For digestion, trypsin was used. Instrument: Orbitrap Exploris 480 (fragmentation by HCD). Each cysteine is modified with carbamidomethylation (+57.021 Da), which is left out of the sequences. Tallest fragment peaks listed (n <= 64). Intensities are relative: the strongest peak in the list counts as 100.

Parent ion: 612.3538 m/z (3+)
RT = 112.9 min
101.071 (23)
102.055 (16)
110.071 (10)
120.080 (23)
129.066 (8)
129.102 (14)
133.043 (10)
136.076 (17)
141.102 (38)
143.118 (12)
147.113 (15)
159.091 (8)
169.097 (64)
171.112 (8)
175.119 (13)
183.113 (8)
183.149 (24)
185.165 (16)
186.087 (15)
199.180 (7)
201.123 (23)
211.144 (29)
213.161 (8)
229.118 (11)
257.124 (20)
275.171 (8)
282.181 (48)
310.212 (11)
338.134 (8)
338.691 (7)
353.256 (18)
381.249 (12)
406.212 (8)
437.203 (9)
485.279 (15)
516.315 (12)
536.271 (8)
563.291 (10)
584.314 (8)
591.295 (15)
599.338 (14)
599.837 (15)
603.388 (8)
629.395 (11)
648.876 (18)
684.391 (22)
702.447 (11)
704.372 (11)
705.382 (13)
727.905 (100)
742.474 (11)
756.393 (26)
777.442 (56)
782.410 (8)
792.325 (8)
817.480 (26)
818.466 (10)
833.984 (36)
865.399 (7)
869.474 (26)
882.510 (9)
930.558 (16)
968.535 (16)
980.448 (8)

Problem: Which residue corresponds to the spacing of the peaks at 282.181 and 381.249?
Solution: The peaks are 99.068 apart, matching valine (V) with residue mass 99.068.

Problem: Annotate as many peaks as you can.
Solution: 175.119 [y1]; 485.279 [y9(2+)]; 599.338 [y11(2+)]; 648.876 [y12(2+)]; 684.391 [y13(2+)]; 727.905 [y14(2+)]; 777.442 [y15(2+)]; 833.984 [y16(2+)]; 882.510 [y17(2+)]; 169.097 [b2]; 282.181 [b3]; 381.249 [b4]; 141.102 [a2]; 353.256 [a4]; 310.212 [int PLV]; 599.837 [y11(2+)+i]

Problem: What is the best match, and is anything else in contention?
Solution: APLVSAVLDNLGLSRPGR
Assignment confidence: 99%
Other candidates: none found
Apparently also in the isolation window: EPEVVDLANCLNAMGAK/3 at m/z 610.96, with 147.113 [y1]; 275.171 [y3]; 406.212 [y4]; 591.295 [y6]; 704.372 [y7]